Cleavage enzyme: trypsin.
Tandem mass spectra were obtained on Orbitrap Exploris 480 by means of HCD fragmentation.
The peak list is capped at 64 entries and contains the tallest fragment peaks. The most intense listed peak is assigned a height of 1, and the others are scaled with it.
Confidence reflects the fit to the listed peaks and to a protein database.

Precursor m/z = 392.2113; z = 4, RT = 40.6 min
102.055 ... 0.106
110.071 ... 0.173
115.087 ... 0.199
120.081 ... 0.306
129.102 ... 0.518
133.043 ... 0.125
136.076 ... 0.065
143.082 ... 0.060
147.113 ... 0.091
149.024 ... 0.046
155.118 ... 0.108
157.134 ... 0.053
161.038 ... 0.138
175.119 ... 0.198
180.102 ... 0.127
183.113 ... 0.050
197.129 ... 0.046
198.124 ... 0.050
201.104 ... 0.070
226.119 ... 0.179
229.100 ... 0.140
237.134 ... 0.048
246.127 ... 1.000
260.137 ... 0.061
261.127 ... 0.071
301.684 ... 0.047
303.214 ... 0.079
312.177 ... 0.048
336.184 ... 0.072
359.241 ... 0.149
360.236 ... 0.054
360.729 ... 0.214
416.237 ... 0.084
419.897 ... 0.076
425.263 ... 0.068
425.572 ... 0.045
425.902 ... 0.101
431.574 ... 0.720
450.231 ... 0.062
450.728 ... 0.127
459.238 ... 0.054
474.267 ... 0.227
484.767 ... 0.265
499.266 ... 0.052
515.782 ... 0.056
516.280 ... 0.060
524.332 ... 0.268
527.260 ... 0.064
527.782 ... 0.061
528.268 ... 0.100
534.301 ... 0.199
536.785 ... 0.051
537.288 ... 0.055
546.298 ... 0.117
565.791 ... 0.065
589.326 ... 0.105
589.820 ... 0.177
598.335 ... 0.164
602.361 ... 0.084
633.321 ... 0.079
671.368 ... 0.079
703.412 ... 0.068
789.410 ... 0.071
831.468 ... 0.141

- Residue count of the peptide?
  It contains 14 residues.

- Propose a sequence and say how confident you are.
  1. C(cam)IPQVHGATKDAIR: 99%

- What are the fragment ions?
  Imm-H	110.071
a1	133.043
y1	175.119
internal PQ-CO	198.124
internal PQ	226.119
internal VH	237.134
a2	246.127
y5 2+	301.684
y3	359.241
y8 2+	416.237
y12 3+	431.574
y4	474.267
y9 2+	484.767
y10 2+	534.301
y11-H2O 2+	589.326
y11-NH3 2+	589.820
y11 2+	598.335
y5	602.361
y6	703.412
y8	831.468